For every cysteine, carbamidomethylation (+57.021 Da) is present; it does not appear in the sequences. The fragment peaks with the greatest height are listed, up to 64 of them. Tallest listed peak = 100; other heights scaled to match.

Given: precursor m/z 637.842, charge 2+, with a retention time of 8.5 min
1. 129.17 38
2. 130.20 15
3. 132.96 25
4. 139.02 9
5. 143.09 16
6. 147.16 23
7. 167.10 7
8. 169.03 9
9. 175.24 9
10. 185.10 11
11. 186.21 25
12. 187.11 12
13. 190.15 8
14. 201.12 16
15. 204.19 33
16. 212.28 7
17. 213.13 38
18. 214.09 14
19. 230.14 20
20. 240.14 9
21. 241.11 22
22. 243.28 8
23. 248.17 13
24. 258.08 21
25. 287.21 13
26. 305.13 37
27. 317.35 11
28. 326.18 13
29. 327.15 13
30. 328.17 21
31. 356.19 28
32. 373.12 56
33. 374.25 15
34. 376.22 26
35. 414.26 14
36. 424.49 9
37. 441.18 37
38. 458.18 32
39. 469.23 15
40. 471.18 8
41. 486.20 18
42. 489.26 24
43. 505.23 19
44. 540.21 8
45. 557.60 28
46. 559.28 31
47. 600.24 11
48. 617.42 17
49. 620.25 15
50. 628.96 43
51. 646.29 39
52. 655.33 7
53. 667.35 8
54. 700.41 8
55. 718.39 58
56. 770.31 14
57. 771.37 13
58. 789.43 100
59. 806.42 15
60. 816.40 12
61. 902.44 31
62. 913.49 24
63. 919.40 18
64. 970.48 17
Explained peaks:
| m/z | ion |
|---|---|
| 147.16 | y1 +K |
| 204.19 | y2 +G |
| 317.35 | y3 +L |
| 505.23 | y5 +MG |
| 620.25 | y6 +D |
| 806.42 | y8 +AD |
| 919.40 | y9 +L |
| 186.21 | b2 +KG |
| 243.28 | b3 +G |
| 356.19 | b4 +I |
| 469.23 | b5 +L |
| 540.21 | b6 +A |
| 655.33 | b7 +D |
| 770.31 | b8 +D |
| 129.17 | y1-H2O |
| 169.03 | b2-NH3 |
| 328.17 | a4 or b7(2+) |
| 628.96 | p-H2O(2+) |
Putative IDs: {"KGGILADDMGLGK": "99%"}
Elemental formula: C54H95N15O18S
Bonds covered: 10 of 12
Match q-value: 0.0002

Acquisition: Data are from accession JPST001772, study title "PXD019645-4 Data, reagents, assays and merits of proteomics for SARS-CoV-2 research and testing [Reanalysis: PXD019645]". The protease used was trypsin. Acquisition was done on Orbitrap Fusion Lumos. Fragment tolerance: 0.5 m/z.